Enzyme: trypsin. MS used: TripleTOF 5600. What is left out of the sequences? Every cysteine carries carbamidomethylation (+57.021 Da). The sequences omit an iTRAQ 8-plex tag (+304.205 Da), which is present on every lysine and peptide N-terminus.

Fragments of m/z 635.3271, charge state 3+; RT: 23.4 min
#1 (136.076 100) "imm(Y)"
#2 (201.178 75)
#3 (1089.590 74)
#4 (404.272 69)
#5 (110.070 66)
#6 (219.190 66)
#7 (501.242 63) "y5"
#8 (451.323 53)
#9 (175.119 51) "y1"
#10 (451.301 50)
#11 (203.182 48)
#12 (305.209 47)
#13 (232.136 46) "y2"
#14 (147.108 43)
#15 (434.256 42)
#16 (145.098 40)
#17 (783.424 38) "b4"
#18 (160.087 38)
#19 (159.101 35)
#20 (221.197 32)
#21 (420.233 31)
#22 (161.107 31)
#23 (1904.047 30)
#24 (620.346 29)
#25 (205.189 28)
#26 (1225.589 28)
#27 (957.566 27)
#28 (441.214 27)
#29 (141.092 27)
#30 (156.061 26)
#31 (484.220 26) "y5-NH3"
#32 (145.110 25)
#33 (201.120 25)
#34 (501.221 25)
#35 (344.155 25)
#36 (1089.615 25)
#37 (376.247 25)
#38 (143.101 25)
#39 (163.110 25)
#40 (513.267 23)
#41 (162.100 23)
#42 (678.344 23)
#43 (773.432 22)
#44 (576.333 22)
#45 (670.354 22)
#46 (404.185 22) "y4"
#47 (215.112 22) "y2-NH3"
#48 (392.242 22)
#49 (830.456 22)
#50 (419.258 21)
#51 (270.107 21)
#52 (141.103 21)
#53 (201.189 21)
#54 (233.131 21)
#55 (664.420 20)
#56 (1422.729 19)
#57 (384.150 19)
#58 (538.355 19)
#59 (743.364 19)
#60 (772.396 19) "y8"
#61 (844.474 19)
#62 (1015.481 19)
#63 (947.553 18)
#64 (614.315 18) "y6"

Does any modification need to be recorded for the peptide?
No, none to report.

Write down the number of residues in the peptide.
It contains 15 residues.

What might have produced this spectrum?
{"VYTDYSVTGIPGDGR": "99%"}